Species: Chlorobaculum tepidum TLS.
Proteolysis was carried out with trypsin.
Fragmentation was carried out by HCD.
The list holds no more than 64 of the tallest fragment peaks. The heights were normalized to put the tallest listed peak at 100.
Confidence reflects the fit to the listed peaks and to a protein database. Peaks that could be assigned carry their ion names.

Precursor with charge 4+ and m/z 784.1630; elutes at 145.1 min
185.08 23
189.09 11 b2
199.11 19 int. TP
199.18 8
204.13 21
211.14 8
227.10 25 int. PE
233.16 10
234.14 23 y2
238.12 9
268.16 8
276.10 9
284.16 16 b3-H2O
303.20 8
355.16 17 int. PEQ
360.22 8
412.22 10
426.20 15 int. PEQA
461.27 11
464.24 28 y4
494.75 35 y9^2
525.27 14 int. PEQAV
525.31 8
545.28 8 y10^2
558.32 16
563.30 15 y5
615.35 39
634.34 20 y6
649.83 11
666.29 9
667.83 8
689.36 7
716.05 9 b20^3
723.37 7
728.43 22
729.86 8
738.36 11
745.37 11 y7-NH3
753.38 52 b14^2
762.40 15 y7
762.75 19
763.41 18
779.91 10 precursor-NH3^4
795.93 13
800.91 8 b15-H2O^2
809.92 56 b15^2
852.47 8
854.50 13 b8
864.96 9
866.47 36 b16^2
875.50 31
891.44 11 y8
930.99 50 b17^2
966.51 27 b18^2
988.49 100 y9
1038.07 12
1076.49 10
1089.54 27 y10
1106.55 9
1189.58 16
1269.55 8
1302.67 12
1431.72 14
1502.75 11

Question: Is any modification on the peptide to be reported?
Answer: No, none to report.

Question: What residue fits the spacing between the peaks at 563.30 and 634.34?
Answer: A gap of 71.04 fits alanine (A), residue mass 71.04.

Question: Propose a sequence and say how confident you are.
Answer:
1) TSIKPEVVVGNHDELLEALTPEQAVTESK 0.99
Another precursor seems to contribute: AGM(+15.99)GDEKRPIGSFIFLGPTGVGK, charge 3, m/z 784.08; its peaks: y2 (204.13); b3 (276.10); y3 (303.20); y4 (360.22); y5 (461.27); y6 (558.32); y7 (615.35); y8 (728.43); y9 (875.50)